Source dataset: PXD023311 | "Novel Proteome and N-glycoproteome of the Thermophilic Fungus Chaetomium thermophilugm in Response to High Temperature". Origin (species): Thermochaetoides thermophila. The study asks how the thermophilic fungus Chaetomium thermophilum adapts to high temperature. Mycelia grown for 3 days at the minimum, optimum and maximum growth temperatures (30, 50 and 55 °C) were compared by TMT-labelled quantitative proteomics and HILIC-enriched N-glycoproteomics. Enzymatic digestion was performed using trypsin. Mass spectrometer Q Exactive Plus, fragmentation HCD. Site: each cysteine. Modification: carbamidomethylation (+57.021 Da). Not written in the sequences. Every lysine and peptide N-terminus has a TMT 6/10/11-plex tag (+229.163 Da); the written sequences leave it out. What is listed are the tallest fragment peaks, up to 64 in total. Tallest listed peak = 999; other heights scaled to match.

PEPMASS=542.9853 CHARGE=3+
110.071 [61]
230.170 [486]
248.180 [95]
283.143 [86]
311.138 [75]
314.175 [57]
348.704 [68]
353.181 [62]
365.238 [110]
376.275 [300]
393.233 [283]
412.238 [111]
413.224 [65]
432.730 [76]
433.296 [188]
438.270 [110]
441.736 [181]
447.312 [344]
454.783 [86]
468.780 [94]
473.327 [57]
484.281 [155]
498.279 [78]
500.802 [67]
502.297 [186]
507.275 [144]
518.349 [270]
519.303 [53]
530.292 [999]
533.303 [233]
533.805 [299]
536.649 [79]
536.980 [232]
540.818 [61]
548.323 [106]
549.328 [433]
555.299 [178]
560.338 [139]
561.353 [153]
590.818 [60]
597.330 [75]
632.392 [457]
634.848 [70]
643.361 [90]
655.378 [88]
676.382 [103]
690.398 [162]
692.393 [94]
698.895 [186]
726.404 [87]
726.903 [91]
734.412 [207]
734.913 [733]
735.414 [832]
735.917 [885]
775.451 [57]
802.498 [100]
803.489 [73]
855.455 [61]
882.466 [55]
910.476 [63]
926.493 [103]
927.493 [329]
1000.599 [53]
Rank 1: YHPPTGINAAK (99%)
Formula: C69[13C]8H121N17[15N]2O19
Precursor error: +2.8 ppm
Intensity explained: 45%
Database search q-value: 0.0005
Protein: Putative chaperone binding protein (CTHT_0043630, G0S8W2)
Protein's organism: Chaetomium thermophilum
Precursor neutral mass: 1625.934 Da
Residues whose order the peaks leave open: P4-T5
Explained peaks: 530.29 -> b2, 230.17 -> tag ion, 632.39 -> y4, 549.33 -> y9++, 447.31 -> y2, 376.28 -> y1, 393.23 -> b1, 518.35 -> y3, 536.98 -> precursor-H2O+++, 502.30 -> a2, 441.74 -> b6++, 555.30 -> b8++, 412.24 -> y10+++, 365.24 -> a1, 802.50 -> y6, 498.28 -> b7++, 432.73 -> b6-H2O++, 500.80 -> y8++, 413.22 -> b5++, 353.18 -> internal-PPTG, 110.07 -> imm. H, 540.82 -> y9-NH3++, 590.82 -> b9++, 314.18 -> b3++, 882.47 -> b6, 1000.60 -> y8